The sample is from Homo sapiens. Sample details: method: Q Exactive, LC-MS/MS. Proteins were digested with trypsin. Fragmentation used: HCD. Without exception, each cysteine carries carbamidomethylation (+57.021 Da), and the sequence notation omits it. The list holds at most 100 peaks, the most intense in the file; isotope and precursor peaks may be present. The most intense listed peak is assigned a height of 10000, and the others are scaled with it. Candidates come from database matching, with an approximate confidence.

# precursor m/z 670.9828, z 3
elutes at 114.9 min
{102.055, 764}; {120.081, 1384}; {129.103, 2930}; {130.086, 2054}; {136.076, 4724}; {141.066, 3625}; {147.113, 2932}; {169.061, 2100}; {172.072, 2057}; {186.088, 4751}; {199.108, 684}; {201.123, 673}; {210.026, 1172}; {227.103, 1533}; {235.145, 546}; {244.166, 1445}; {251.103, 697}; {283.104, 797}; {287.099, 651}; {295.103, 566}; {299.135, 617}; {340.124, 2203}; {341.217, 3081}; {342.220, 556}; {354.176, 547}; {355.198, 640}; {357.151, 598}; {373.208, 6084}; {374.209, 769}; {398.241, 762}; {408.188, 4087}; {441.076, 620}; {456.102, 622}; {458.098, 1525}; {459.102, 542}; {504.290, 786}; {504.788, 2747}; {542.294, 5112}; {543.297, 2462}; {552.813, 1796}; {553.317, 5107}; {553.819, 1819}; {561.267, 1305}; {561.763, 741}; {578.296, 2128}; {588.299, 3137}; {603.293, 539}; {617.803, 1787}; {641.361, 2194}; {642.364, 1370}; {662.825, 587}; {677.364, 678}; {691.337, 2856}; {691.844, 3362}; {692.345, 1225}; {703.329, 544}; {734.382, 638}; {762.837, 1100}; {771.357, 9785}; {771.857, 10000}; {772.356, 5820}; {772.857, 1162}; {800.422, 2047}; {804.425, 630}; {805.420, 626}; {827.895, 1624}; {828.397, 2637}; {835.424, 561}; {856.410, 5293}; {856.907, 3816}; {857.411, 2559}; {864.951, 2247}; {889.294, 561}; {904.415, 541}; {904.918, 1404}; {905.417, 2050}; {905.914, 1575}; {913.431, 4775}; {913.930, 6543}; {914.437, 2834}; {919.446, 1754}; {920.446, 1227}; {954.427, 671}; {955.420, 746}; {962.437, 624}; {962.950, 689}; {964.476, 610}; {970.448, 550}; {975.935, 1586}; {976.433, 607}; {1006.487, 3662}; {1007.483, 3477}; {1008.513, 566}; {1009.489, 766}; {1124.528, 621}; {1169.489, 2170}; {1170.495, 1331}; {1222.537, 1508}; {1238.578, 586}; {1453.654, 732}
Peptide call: ANNGICFLRFDDTNPEK, 0.99
Mods: only the fixed ones
Elemental formula: C86H131N25O29S
Theoretical neutral mass: 2009.9265 Da
Error: +0.0 ppm
Cleavages seen: 13 of 16
Protein match: Glutamine--tRNA ligase (QARS1, P47897)
Protein's organism: Homo sapiens
Precursor neutral mass: 2009.927 Da
Peak assignments:
y1: 147.113
y3: 373.208
y5: 588.299
y6: 703.329
y9++: 561.267
y10++: 617.803
y11++: 691.337
y12++: 771.357
y13++: 827.895
y14++: 856.410
y15++: 913.431
y16++: 970.448
b2: 186.088
b4: 357.151
b13++: 762.837
y1-H2O: 129.103
y1-NH3: 130.086
y3-H2O: 355.198
y15-H2O++: 904.415
y15-NH3++: 904.918
b2-NH3: 169.061
b3-NH3: 283.104
b4-NH3: 340.124
immonium E: 102.055
immonium F: 120.081
y3 M+1: 374.209
y11++ M+1: 691.844
y11++ M+2: 692.345
y12++ M+1: 771.857
y12++ M+2: 772.356
y12++ M+3: 772.857
y13++ M+1: 828.397
y14++ M+1: 856.907
y14++ M+2: 857.411
y15-NH3++ M+1: 905.417
y15-NH3++ M+2: 905.914
y15++ M+1: 913.930
y15++ M+2: 914.437